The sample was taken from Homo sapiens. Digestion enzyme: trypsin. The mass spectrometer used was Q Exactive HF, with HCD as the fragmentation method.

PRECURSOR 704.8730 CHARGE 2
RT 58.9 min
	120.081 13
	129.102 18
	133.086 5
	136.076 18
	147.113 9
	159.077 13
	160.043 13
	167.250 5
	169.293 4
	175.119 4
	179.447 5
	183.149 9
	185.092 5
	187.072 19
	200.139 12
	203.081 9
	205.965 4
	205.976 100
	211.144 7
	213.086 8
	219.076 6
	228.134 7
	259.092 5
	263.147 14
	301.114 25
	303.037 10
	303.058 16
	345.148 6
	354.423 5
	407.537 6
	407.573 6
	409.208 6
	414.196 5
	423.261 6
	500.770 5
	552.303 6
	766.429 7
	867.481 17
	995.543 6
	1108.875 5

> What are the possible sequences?
1. DANLQTLTEYLK (99%)

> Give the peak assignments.
129.102 y1-H2O, 136.076 immonium Y, 147.113 y1, 159.077 a2, 187.072 b2, 301.114 b3, 414.196 b4, 423.261 y3, 552.303 y4, 766.429 y6, 867.481 y7, 995.543 y8

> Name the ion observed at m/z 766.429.
That peak, m/z 766.429, is y6: the last 6 residues (LTEYLK), charge 1+.

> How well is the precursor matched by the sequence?
m/z calculated: 704.8696. Resulting error: +4.9 ppm.

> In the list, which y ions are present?
y1, y3, y4, y6, y7 and y8.